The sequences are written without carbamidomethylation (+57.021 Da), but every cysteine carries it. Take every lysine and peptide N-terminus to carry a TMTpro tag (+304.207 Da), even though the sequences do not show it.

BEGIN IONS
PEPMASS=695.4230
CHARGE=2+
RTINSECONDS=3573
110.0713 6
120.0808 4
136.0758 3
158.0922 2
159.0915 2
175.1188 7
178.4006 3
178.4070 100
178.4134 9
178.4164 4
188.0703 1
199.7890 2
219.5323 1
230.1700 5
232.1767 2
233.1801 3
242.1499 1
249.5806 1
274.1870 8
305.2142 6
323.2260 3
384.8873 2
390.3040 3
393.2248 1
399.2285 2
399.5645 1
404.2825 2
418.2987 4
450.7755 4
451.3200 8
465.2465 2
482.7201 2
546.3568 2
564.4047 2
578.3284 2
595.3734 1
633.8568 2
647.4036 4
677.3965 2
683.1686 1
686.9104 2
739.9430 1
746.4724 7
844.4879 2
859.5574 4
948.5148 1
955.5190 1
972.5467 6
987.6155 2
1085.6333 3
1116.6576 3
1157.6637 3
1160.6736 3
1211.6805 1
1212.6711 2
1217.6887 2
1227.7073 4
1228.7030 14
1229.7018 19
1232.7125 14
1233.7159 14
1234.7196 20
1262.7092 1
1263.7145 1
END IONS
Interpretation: LQTVLQEVR (99%)
Modifications: only the fixed ones
Elemental formula: C55[13C]7H109N15[15N]2O18
Precursor mass error: +0.2 ppm
Bond coverage: 8 of 8
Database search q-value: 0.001
Source protein: Exosome complex exonuclease RRP44 (DIS3, Q9Y2L1)
Protein's organism: Homo sapiens
Specificity: one end was not made by the enzyme
Residues the ladder does not order: none
Peak annotations: y1 +R at 175.1188, y2 +V at 274.1870, y7 at 844.4879, y8 +Q at 972.5467, b1 +L at 418.2987, b2 +Q at 546.3568, b3 +T at 647.4036, b4 +V at 746.4724, b5 +L at 859.5574, b6 +Q at 987.6155, b7 +E at 1116.6576, y1-NH3 at 158.0922, y8-NH3 at 955.5190, a1 at 390.3040, prec-NH3++ at 686.9104, cleaved tag at 305.2142

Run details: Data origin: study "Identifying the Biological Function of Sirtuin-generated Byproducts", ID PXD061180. The specimen is from Homo sapiens. The study asks whether O-acetyl-ADP-ribose, a byproduct of sirtuin deacetylation, and related metabolites bind proteins. HCT116 cell lysates were treated with water or each metabolite, heated over a temperature gradient, and the soluble proteome was quantified in one TMTpro multiplex using a proteome integral solubility (PISA) assay. The runs are basic reversed-phase fractions of that single multiplex. Protein cleavage by trypsin. Instrument = Orbitrap Fusion Lumos; fragmentation = HCD.